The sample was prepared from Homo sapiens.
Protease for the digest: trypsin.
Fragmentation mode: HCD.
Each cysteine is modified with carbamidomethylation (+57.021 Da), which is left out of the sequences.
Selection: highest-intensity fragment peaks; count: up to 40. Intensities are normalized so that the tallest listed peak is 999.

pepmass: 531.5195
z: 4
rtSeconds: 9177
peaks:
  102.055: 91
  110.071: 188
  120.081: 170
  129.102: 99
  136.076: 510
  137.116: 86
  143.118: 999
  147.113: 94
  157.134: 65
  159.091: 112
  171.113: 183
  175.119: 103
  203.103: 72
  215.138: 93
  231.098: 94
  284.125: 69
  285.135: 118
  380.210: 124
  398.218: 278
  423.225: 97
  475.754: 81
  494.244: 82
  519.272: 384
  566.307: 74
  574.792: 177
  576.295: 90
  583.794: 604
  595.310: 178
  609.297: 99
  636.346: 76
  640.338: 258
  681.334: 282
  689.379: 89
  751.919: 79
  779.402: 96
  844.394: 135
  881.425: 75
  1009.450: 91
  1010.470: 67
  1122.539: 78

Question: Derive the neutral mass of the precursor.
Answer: 2122.049 Da, from (m/z − 1.00728) × 4.

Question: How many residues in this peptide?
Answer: The peptide is 17 residues long.

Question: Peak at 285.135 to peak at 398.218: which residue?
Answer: The step is 113.083; leucine or isoleucine (L/I) has residue mass 113.084 and matches it.

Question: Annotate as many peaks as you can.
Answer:
* 175.119 = y1
* 475.754 = y7^2
* 519.272 = y8^2
* 583.794 = y9^2
* 640.338 = y10^2
* 285.135 = b2
* 398.218 = b3
* 566.307 = b5
* 681.334 = b6
* 844.394 = b7
* 574.792 = y9-H2O^2
* 380.210 = b3-H2O
* 203.103 = int TE-CO
* 231.098 = int TE
* 284.125 = int PAD
* 102.055 = immonium E
* 110.071 = immonium H
* 120.081 = immonium F
* 136.076 = immonium Y

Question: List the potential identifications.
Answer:
  HFIPADYLESTEEFIRR | near certain